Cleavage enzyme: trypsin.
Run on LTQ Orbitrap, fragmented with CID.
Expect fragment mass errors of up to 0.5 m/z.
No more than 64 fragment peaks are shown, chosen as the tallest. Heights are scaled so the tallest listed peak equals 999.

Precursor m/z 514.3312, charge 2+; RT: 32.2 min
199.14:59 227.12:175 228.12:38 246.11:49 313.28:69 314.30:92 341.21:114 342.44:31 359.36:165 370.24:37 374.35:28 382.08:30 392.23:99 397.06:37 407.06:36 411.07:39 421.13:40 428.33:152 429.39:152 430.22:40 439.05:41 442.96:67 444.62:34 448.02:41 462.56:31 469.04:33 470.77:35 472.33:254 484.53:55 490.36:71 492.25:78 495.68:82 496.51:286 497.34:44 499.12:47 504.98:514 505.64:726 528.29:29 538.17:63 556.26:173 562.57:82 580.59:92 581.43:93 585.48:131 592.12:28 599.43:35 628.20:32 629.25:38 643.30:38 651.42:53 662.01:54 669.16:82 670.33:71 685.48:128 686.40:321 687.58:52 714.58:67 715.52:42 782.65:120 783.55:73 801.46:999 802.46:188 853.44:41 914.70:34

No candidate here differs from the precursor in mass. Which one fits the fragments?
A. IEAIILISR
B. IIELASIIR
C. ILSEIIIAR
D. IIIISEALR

(C)

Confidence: 99%
Peak assignments:
| m/z | ion |
|---|---|
| 801.46 | y7 |
| 505.64 | parent-18^2+ |
| 472.33 | y4 |
| 802.46 | y7 M+1 |
| 227.12 | b2 |
| 556.26 | b5 |
| 359.36 | y3 |
| 585.48 | y5 |
| 782.65 | b7 |
| 341.21 | y3-18 |
| 314.30 | b3 |
| 714.58 | y6 |
| 199.14 | a2 |
| 651.42 | b6-18 |
| 246.11 | y2 |
| 853.44 | b8 |
| 914.70 | y8 |